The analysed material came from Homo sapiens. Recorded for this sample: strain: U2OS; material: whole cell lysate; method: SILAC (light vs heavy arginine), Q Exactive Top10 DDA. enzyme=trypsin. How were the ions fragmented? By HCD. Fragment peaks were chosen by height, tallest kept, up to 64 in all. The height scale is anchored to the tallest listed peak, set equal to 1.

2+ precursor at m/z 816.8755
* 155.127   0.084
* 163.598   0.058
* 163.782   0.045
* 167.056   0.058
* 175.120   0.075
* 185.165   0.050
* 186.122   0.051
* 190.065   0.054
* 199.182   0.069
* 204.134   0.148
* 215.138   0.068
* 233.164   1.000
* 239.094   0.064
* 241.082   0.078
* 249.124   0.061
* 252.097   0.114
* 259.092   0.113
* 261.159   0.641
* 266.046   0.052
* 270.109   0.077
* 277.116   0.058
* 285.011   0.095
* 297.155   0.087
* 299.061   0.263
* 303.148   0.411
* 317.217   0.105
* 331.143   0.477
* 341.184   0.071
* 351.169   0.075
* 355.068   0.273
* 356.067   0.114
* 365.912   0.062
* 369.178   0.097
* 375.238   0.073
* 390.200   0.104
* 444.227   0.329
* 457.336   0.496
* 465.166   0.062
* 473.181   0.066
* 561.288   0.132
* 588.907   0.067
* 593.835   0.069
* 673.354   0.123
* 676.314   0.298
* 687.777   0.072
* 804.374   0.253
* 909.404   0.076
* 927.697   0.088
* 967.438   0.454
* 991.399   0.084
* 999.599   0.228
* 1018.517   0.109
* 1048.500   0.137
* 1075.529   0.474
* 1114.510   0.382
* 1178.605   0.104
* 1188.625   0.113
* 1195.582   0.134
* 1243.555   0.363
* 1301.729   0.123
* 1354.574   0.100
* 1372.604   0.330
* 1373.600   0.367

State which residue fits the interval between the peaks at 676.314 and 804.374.
Difference 128.060, in line with glutamine (Q) (residue mass 128.059).

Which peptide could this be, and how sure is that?
FLQ(deam)EFYQDDELGK
Estimated confidence: 99%

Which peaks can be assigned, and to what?
186.122  y2-H2O
204.134  y2
233.164  a2
261.159  b2
317.217  y3
390.200  b3
561.288  y5
676.314  y6
804.374  y7
967.438  y8
1114.510  y9
1243.555  y10
1354.574  y11-H2O
1372.604  y11
1373.600  y11 M+1

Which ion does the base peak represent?
Ion: a2. m/z: 233.164. Corresponds to the first 2 residues (FL), charge 1+, minus CO.